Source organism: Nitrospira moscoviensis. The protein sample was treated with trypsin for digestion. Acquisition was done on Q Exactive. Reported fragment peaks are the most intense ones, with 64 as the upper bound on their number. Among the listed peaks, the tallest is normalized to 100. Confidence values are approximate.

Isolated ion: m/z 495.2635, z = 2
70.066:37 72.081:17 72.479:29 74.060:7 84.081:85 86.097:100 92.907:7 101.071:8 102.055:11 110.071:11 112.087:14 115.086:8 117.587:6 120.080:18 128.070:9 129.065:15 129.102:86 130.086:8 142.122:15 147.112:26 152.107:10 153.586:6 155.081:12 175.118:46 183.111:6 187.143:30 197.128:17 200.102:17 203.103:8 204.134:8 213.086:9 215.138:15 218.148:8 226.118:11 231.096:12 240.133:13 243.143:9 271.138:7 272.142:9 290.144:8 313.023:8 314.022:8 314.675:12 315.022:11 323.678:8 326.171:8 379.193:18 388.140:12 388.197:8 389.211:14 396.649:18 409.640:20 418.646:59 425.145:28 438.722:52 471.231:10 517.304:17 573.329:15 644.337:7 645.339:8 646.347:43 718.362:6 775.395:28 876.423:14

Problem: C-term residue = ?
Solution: It is arginine (R).

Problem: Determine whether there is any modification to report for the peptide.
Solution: Modifications to report: none.

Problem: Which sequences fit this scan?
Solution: LTEEKVDR (0.99)

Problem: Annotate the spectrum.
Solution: {"72.081": "immonium V", "74.060": "immonium T", "84.081": "immonium K-NH3", "86.097": "immonium L/I", "102.055": "immonium E", "112.087": "immonium R-NH3", "175.118": "y_1", "187.143": "a_2", "197.128": "b_2-H2O", "215.138": "b_2", "290.144": "y_2", "314.675": "y_5-H2O++", "323.678": "y_5++", "326.171": "b_3-H2O", "379.193": "y_6-H2O++", "388.197": "y_6++", "389.211": "y_3", "438.722": "y_7++", "517.304": "y_4", "646.347": "y_5", "775.395": "y_6"}

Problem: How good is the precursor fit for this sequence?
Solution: theoretical_mz=495.2667; error=-6.5 ppm.

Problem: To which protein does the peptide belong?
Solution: NADH-quinone oxidoreductase, subunit E (nuoE, A0A0K2G7N5), residues 141 to 148.

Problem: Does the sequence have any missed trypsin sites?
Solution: Missed sites: 1, after K5.